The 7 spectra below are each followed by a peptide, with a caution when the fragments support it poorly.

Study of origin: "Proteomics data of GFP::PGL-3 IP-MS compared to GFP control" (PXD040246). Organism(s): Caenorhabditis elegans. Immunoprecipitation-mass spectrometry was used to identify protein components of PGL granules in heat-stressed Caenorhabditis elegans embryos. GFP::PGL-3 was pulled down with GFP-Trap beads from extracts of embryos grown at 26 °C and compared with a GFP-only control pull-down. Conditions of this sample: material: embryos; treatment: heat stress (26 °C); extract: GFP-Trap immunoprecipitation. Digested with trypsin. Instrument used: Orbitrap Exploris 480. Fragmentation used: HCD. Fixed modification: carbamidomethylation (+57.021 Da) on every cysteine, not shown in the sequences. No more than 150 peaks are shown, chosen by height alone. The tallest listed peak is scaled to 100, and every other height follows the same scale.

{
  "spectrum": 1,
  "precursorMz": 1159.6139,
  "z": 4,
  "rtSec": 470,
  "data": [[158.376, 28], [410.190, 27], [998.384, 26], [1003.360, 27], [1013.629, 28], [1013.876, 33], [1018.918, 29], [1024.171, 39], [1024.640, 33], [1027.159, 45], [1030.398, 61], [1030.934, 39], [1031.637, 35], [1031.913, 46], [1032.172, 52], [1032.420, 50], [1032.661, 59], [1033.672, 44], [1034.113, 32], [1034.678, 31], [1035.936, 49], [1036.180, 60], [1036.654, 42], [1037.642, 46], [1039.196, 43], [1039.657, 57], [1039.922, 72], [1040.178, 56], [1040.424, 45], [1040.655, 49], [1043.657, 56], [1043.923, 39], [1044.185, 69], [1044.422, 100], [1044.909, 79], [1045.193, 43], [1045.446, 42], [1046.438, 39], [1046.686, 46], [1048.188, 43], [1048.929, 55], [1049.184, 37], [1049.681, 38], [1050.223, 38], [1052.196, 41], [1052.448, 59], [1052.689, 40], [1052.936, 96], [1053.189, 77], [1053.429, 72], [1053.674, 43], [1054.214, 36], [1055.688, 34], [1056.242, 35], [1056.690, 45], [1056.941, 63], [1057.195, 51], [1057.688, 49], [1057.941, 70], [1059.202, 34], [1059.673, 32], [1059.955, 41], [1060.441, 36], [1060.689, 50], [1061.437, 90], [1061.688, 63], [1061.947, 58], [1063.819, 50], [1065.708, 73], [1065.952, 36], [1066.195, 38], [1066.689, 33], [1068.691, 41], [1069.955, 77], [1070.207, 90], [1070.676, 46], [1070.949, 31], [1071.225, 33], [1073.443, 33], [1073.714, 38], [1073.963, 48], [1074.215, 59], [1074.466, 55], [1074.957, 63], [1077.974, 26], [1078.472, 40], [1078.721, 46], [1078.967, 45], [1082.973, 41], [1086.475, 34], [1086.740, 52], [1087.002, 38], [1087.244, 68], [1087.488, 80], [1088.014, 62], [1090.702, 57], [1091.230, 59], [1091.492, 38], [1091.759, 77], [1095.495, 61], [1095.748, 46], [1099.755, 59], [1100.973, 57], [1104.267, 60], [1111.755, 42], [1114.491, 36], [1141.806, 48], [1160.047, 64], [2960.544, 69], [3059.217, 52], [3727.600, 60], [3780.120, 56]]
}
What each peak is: nothing assigned
Candidate sequences: no confident match
Observed mass: 4634.426 Da

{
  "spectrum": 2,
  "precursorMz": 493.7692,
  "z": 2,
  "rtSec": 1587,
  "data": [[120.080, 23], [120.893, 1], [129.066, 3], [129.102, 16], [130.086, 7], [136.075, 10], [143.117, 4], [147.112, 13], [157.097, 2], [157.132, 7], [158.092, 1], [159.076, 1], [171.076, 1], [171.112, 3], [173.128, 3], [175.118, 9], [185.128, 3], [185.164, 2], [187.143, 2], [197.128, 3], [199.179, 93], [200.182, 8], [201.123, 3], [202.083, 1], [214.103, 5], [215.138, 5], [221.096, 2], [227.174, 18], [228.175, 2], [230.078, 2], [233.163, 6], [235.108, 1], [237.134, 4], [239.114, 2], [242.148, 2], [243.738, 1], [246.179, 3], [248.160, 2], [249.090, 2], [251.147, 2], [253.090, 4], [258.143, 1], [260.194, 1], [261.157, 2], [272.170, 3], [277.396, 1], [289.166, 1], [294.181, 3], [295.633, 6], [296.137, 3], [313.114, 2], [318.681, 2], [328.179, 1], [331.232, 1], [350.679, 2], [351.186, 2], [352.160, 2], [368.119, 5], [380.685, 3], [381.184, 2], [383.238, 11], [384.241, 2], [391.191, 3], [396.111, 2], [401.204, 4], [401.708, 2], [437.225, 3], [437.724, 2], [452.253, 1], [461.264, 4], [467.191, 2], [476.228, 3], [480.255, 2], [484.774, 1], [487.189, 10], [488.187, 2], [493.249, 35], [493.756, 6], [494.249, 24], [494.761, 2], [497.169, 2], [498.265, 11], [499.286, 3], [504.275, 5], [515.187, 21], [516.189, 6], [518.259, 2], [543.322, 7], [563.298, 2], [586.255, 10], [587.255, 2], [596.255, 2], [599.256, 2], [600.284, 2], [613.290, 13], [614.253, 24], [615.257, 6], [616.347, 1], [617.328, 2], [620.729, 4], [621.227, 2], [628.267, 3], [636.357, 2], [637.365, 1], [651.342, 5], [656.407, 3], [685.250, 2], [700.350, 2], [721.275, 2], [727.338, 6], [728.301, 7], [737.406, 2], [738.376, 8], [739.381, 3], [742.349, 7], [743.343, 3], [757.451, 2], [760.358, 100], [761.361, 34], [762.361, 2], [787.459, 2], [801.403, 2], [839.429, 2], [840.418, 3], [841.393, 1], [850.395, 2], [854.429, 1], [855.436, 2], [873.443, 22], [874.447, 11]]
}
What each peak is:
ion	m/z
immonium F	120.080
y1-H2O	129.102
y1-NH3	130.086
y1	147.112
a2	199.179
a2 13C	200.182
b2	227.174
b2 13C	228.175
internal IF-CO	233.163
internal HV	237.134
y2	246.179
internal DH	253.090
internal IF	261.157
internal DHV	352.160
internal DDH	368.119
y6 2+	380.685
y6 2+ 13C	381.184
y3	383.238
y3 13C	384.241
y7 2+	437.225
y7 2+ 13C	437.724
y4-H2O	480.255
y4	498.265
internal FDDH	515.187
internal FDDH 13C	516.189
y5	613.290
y6-H2O	742.349
y6	760.358
y6 13C	761.361
y6 13C2	762.361
b7	840.418
y7-H2O	855.436
y7	873.443
y7 13C	874.447
Candidate sequences: {"IIFDDHVK": "very strong"}
Formula: C46H71N11O13
Intensity explained: 57%
Observed mass: 985.524 Da

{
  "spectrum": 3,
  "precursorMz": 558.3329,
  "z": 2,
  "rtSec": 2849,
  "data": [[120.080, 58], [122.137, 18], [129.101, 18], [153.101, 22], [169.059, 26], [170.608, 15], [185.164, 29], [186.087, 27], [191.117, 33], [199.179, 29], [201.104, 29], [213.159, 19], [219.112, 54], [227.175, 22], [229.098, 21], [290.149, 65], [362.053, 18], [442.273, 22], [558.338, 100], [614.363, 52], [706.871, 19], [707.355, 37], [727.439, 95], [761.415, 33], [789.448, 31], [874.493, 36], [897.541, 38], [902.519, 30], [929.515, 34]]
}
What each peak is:
ion	m/z
immonium F	120.080
internal VL-CO	185.164
a2	191.117
b2-H2O	201.104
internal VL	213.159
b2	219.112
b3	290.149
y4	442.273
y6	614.363
y7	727.439
y9	897.541
Candidate sequences: {"AFAVLTAGPLR": "strong"}
Formula: C52H86N14O13
Intensity explained: 48%
Observed mass: 1114.651 Da

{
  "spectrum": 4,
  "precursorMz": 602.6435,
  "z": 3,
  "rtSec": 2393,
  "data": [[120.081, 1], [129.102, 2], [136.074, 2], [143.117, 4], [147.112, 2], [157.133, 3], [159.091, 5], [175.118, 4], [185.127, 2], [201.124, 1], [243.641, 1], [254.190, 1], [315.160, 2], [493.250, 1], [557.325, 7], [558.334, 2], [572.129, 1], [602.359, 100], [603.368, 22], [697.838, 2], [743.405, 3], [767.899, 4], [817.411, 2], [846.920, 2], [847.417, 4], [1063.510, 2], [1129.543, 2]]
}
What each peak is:
ion	m/z
y1-H2O	129.102
y1	147.112
a2	157.133
immonium W	159.091
b2	185.127
internal NLHQ	493.250
y5	557.325
y5 13C	558.334
y12 2+	697.838
y6	743.405
y15 2+	846.920
y15 2+ 13C	847.417
b10	1063.510
y10	1129.543
Candidate sequences: {"IANLHQVDGDWPAIEK": "strong"}
Formula: C81H124N22O25
Intensity explained: 21%
Observed mass: 1804.909 Da

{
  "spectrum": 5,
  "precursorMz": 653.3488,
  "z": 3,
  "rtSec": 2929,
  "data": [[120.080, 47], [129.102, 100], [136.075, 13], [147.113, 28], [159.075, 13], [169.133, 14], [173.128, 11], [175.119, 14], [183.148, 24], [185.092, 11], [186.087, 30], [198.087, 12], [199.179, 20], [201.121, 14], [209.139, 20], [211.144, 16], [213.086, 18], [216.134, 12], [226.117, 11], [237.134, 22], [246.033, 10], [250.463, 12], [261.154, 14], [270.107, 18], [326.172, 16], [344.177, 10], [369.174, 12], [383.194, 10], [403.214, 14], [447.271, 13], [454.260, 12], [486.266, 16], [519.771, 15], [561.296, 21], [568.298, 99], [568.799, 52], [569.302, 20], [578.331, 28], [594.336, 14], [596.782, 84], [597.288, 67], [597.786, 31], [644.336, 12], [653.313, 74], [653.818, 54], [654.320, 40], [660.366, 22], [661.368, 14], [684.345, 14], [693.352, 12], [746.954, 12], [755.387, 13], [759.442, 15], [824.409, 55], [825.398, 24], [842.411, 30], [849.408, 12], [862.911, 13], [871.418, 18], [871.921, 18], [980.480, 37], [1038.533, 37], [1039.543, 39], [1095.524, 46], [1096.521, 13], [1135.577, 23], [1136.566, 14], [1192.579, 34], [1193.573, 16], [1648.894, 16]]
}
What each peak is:
ion	m/z
immonium F	120.080
immonium Y	136.075
y1	175.119
a2	209.139
b2	237.134
b4	447.271
y9 2+	519.771
y10 2+	568.298
y10 2+ 13C	568.799
y10 2+ 13C2	569.302
b5	594.336
y5	684.345
y6	755.387
y7-H2O	824.409
y7	842.411
y9	1038.533
y9 13C	1039.543
y10	1135.577
Candidate sequences: {"HVPLFQTPPVSAYQFAR": "very strong"}
Formula: C93H136N24O23
Intensity explained: 31%
Observed mass: 1957.025 Da

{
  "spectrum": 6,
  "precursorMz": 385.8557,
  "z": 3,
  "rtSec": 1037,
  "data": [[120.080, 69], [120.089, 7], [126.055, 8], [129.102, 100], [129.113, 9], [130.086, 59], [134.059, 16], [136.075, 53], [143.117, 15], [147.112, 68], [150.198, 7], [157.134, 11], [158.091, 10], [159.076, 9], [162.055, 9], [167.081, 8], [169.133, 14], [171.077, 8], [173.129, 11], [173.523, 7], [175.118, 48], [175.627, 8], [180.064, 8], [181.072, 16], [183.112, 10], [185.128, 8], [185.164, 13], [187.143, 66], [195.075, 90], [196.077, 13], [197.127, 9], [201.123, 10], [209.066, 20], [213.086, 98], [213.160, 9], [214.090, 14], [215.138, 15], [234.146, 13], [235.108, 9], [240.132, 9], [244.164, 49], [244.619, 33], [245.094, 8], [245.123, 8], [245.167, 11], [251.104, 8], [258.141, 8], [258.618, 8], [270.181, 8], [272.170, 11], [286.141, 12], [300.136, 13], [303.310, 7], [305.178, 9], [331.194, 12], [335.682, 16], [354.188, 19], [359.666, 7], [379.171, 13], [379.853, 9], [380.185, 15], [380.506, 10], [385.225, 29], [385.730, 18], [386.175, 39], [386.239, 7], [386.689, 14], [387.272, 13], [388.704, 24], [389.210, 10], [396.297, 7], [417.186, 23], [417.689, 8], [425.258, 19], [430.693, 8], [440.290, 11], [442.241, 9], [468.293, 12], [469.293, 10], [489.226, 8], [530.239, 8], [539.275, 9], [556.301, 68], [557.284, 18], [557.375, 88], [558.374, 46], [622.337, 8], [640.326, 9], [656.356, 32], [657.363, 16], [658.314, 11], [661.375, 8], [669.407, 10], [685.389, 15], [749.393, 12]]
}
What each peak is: nothing assigned
Candidate sequences: no confident match
Observed mass: 1154.545 Da

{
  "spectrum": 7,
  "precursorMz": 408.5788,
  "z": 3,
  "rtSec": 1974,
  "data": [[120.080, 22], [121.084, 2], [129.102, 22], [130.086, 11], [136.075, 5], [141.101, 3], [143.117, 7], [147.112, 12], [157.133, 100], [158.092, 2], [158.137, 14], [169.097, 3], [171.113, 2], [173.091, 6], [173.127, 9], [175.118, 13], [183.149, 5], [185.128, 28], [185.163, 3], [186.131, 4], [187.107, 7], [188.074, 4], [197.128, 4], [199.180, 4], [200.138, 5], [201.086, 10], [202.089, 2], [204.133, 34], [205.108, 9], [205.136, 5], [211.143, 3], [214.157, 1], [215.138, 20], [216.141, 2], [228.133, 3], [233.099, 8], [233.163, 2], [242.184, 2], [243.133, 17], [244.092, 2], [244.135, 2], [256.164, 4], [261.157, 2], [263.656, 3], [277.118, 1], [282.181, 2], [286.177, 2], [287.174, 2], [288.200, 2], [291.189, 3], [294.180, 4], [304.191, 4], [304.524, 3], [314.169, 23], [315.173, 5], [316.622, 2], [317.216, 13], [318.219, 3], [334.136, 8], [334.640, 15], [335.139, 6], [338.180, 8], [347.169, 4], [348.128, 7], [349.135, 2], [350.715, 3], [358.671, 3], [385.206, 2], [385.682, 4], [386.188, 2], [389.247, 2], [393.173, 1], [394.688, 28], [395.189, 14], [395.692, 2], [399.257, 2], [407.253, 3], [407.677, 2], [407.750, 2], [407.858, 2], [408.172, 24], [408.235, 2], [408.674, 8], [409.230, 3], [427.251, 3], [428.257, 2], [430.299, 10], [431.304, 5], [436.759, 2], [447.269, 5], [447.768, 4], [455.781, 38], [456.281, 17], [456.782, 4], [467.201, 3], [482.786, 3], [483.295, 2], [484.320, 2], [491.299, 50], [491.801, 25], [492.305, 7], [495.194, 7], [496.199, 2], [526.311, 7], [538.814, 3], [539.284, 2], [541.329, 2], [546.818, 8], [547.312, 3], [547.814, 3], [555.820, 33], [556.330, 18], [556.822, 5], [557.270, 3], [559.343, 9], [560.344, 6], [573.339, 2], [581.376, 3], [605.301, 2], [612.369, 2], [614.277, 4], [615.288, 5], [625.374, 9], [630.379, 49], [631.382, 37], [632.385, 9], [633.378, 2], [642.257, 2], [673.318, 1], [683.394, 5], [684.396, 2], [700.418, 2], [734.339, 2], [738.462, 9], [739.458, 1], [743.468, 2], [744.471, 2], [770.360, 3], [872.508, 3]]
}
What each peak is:
ion	m/z
y1-NH3	158.092
y1	175.118
a2	215.138
a2 13C	216.141
b2	243.133
b2 13C	244.135
internal API	282.181
a3	286.177
y8 3+	304.191
y8 3+ 13C	304.524
b3	314.169
b3 13C	315.173
y6 2+	350.715
y8-NH3 2+	447.269
y8-NH3 2+ 13C	447.768
y8 2+	455.781
y8 2+ 13C	456.281
y8 2+ 13C2	456.782
y9-NH3 2+	482.786
y9 2+	491.299
y9 2+ 13C	491.801
y9 2+ 13C2	492.305
y10-H2O 2+	546.818
y10-NH3 2+	547.312
y10-NH3 2+ 13C	547.814
y10 2+	555.820
y6-NH3	683.394
y6-NH3 13C	684.396
y6	700.418
Candidate sequences: {"IEAPIANALRR": "moderate"}
Observed mass: 1222.715 Da